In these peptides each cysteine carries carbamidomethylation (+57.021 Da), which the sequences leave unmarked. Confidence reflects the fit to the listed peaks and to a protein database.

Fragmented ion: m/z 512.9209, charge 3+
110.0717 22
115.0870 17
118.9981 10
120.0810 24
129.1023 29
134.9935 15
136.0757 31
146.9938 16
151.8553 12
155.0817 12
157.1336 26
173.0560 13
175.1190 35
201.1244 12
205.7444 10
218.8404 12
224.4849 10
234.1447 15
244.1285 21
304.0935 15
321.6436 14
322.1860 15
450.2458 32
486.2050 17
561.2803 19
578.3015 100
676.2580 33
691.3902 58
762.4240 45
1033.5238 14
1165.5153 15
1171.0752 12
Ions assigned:
120.0810	immonium F
173.0560	int(GD)
175.1190	y1
201.1244	int(TV)
304.0935	b3
322.1860	y2
450.2458	y3
486.2050	b5-H2O
561.2803	y4-NH3
578.3015	y4
676.2580	b7
691.3902	y5
762.4240	y6
1033.5238	y9
Call: MGDTVGDVAIQQFR, very high
Modified residues: none | Error: +0.4 ppm | Share of listed intensity explained: 59% | Cleavages seen: 9 of 13 | Protein: Mitochondrial ribosomal protein S18 (LtaPh_3623400, A0A640KWC9) | Protein positions: 90-103 | Precursor neutral mass: 1535.741 Da | Order not fixed by the main ion series: M1-D3, T4-V5, G6-D7

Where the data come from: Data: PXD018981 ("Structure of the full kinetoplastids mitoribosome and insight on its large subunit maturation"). Species listed for the study: Leishmania tarentolae and Trypanosoma cruzi cruzi. Protease used: trypsin. Analysis was carried out on Q Exactive.